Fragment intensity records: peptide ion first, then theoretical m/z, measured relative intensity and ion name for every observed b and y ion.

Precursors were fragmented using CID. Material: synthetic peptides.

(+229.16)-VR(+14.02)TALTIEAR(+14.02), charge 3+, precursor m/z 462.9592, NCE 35
189.135|5 [y1]
250.181|2 [b2++]
260.172|38 [y2]
300.705|2 [b3++]
336.224|2 [b4++]
389.214|5 [y3]
392.766|2 [b5++]
443.290|8 [b6++]
444.761|7 [y8++]
499.832|11 [b7++]
502.298|4 [y4]
564.353|100 [b8++]
600.403|11 [b3]
603.346|6 [y5]
716.430|2 [y6]
787.467|1 [y7]
885.572|1 [b6]

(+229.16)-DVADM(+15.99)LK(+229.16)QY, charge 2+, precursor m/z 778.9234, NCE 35
345.197|23 [b1]
444.266|13 [b2]
464.262|1 [y5++]
515.303|24 [b3]
557.294|2 [y7++]
606.828|1 [y8++]
624.357|27 [b7++]
630.330|100 [b4]
667.398|12 [y3]
688.386|64 [b8++]
780.482|2 [y4]
890.449|4 [b6]
927.517|41 [y5]
1042.544|14 [y6]
1113.581|10 [y7]
1212.650|9 [y8]
1247.707|2 [b7]

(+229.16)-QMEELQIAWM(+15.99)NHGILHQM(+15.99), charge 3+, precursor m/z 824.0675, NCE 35
294.112|6 [y2]
358.229|6 [b1]
431.171|38 [y3]
544.255|25 [y4]
618.312|19 [b3]
649.792|38 [y10++]
657.339|25 [y5]
685.311|25 [y11++]
714.360|50 [y6]
741.853|38 [y12++]
747.354|81 [b4]
805.882|56 [y13++]
851.419|19 [y7]
860.439|19 [b5]
862.424|6 [y14++]
878.921|19 [b12++]
907.432|31 [b13++]
963.974|75 [b14++]
965.462|44 [y8]
988.497|94 [b6]
991.467|6 [y16++]
1020.516|100 [b15++]
1056.987|38 [y17++]
1089.045|94 [b16++]
1101.581|25 [b7]
1112.498|19 [y9]
1172.618|38 [b8]
1298.577|12 [y10]
1358.698|6 [b9]
1369.614|6 [y11]

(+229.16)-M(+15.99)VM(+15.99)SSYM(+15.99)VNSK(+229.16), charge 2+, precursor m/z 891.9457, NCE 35
376.276|100 [y1]
377.206|67 [b1]
463.308|33 [y2]
577.351|67 [y3]
676.419|33 [y4]
797.373|33 [b5]
823.455|33 [y5]
1160.582|67 [y8]
1406.686|33 [y10]
1407.616|67 [b10]

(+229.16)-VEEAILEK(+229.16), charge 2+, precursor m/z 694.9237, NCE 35
329.239|40 [b1]
376.276|74 [y1]
458.281|56 [b2]
505.318|55 [y2]
587.324|77 [b3]
618.402|100 [y3]
658.361|80 [b4]
731.486|45 [y4]
771.445|92 [b5]
802.524|75 [y5]
884.529|60 [b6]
931.566|56 [y6]
1013.572|79 [b7]
1060.609|79 [y7]

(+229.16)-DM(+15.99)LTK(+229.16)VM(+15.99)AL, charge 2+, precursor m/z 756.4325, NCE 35
345.197|100 [b1]
350.174|3 [y3]
449.243|2 [y4]
492.233|6 [b2]
532.315|17 [b5++]
581.849|64 [b6++]
584.338|1 [y8++]
605.317|10 [b3]
655.367|63 [b7++]
690.885|81 [b8++]
706.364|78 [b4]
806.501|6 [y5]
907.548|8 [y6]
1020.632|13 [y7]
1063.622|6 [b5]
1162.691|7 [b6]
1167.668|55 [y8]

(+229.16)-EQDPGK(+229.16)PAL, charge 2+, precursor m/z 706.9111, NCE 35
300.192|3 [y3]
359.213|5 [b1]
487.271|4 [b2]
557.319|44 [b6++]
602.298|100 [b3]
605.845|2 [b7++]
641.364|24 [b8++]
657.450|3 [y4]
699.351|21 [b4]
714.471|1 [y5]
756.373|1 [b5]
811.524|85 [y6]
926.551|2 [y7]
1054.609|3 [y8]
1113.630|3 [b6]

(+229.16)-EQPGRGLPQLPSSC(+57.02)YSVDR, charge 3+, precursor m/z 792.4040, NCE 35
359.213|12 [b1]
399.227|5 [b5++]
427.738|4 [b6++]
443.690|1 [y7++]
476.246|4 [y4]
484.280|4 [b7++]
487.271|16 [b2]
532.806|3 [b8++]
535.732|7 [y9++]
584.324|5 [b3]
592.274|3 [y10++]
596.835|55 [b9++]
639.310|31 [y5]
641.346|5 [b4]
653.377|42 [b10++]
656.304|2 [y11++]
701.904|5 [b11++]
704.830|8 [y12++]
745.420|8 [b12++]
761.372|16 [y13++]
797.447|2 [b5]
799.340|6 [y6]
854.468|3 [b6]
867.933|3 [y15++]
868.951|14 [b14++]
886.372|11 [y7]
896.444|8 [y16++]
944.970|24 [y17++]
950.483|25 [b15++]
967.552|11 [b7]
973.404|11 [y8]
993.999|14 [b16++]
1009.000|9 [y18++]
1043.533|4 [b17++]
1064.605|8 [b8]
1070.457|54 [y9]
1101.047|100 [b18++]
1183.541|7 [y10]
1192.664|4 [b9]
1305.748|9 [b10]
1408.653|7 [y12]
1578.758|3 [y14]

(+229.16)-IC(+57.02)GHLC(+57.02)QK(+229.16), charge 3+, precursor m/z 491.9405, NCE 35
188.642|3 [y1++]
252.671|1 [y2++]
332.686|17 [y3++]
343.254|9 [b1]
349.186|98 [b4++]
376.276|62 [y1]
389.228|21 [y4++]
405.728|48 [b5++]
457.758|11 [y5++]
485.744|90 [b6++]
503.285|16 [b2]
504.334|80 [y2]
549.773|20 [b7++]
560.306|33 [b3]
566.284|11 [y7++]
664.365|100 [y3]
697.365|71 [b4]
777.449|22 [y4]
810.449|13 [b5]
970.480|1 [b6]

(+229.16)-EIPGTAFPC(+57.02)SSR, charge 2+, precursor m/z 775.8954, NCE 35
359.213|45 [b1]
472.297|38 [b2]
540.251|1 [y10++]
596.793|6 [y11++]
606.266|10 [y5]
626.371|3 [b4]
727.419|8 [b5]
753.335|12 [y6]
798.456|8 [b6]
824.372|5 [y7]
925.420|1 [y8]
945.524|16 [b7]
982.441|5 [y9]
1079.494|100 [y10]
1192.578|12 [y11]
1376.672|2 [b11]

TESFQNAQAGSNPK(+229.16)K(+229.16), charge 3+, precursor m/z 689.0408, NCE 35
231.098|5 [b2]
318.130|4 [b3]
367.270|2 [y2++]
376.276|6 [y1]
415.797|58 [y3++]
465.198|2 [b4]
472.818|25 [y4++]
516.334|16 [y5++]
544.845|64 [y6++]
580.364|67 [y7++]
593.257|6 [b5]
644.393|66 [y8++]
707.299|4 [b6]
736.933|100 [y10++]
778.337|8 [b7]
800.962|60 [y11++]
830.586|2 [y3]
845.423|2 [b14++]
874.496|21 [y12++]
906.395|4 [b8]
918.012|48 [y13++]
944.629|1 [y4]
977.432|6 [b9]
1034.454|1 [b10]
1121.486|1 [b11]
1235.529|5 [b12]

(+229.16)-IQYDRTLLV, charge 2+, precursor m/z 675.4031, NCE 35
231.170|3 [y2]
343.254|15 [b1]
344.254|3 [y3]
453.256|18 [b5++]
471.313|11 [b2]
503.780|14 [b6++]
560.322|38 [b7++]
601.403|52 [y5]
616.864|100 [b8++]
634.376|5 [b3]
716.430|4 [y6]
749.403|54 [b4]
879.493|11 [y7]
905.504|1 [b5]
1007.552|32 [y8]
1119.636|5 [b7]
1232.720|1 [b8]